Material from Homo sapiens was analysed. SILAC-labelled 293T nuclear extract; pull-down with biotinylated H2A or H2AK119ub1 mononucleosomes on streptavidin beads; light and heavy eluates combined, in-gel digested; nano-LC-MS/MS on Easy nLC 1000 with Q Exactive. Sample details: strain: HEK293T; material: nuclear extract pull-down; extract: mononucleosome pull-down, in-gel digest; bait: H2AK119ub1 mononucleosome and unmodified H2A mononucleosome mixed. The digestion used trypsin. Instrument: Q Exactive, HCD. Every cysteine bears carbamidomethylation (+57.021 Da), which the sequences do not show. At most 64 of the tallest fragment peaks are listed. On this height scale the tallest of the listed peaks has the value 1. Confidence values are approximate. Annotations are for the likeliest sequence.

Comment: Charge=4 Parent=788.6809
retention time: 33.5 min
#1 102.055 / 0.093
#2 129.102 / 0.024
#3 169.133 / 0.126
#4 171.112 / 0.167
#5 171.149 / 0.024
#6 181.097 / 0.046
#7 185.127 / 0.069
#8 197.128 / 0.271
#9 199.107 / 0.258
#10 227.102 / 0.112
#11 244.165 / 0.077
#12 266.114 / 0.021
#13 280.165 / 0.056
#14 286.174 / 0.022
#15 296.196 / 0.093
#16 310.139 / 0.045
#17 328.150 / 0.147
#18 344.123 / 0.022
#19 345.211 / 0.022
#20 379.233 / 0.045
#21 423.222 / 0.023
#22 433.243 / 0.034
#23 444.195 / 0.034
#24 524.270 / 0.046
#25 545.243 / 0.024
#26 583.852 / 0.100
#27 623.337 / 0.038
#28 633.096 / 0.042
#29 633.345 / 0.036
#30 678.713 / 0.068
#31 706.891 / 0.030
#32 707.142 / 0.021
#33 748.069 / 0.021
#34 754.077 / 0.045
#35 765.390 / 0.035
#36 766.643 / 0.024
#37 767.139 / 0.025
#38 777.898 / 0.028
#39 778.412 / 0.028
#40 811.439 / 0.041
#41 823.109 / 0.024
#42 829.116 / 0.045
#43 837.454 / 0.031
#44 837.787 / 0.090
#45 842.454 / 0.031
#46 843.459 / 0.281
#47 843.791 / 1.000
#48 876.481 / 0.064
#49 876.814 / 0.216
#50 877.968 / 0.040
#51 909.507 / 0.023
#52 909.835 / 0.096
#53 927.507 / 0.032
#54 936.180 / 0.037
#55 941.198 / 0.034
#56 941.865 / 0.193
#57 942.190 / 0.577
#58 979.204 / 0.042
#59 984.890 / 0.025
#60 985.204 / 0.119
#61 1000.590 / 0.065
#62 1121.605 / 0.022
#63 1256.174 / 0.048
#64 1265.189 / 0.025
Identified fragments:
- 185.127: y1 +R(+10)
- 1000.590: y9
- 583.852: y10(2+) +R(+10)
- 877.968: y16(2+)
- 678.713: y18(3+) +LR(+10)
- 754.077: y20(3+) +PE
- 811.439: y22(3+) +TA
- 1265.189: y23(2+) +P
- 843.791: y23(3+)
- 876.814: y24(3+) +V
- 909.835: y25(3+) +V
- 942.190: y26(3+) +P
- 706.891: y26(4+)
- 985.204: y27(3+) +E
- 199.107: b2 +TP
- 328.150: b3 +E
- 524.270: b5 +PV
- 623.337: b6 +V
- 1121.605: y20-H2O(2+)
- 1256.174: y23-H2O(2+)
- 181.097: b2-H2O
- 310.139: b3-H2O
- 171.112: a2
- 169.133: internal PV-CO
- 197.128: internal PV
- 227.102: internal PE
- 296.196: internal PVV
- 423.222: internal PEPV
- 102.055: imm E
- 707.142: y26(4+) 13C
Sequence: TPEPVVPTAPELR(+10)PSTSTDR(+10)PVTPK(+8)PTSR(+10) [0.90]
Formula: C111[13C]24H225N25[15N]14O45
Error: +1.2 ppm
Intensity explained: 72%
Bonds covered: 12 of 28
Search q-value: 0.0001
Residues whose order the peaks leave open: T1-P2, T8-A9, P10-E11, L12-R13, P14-D19, P21-S28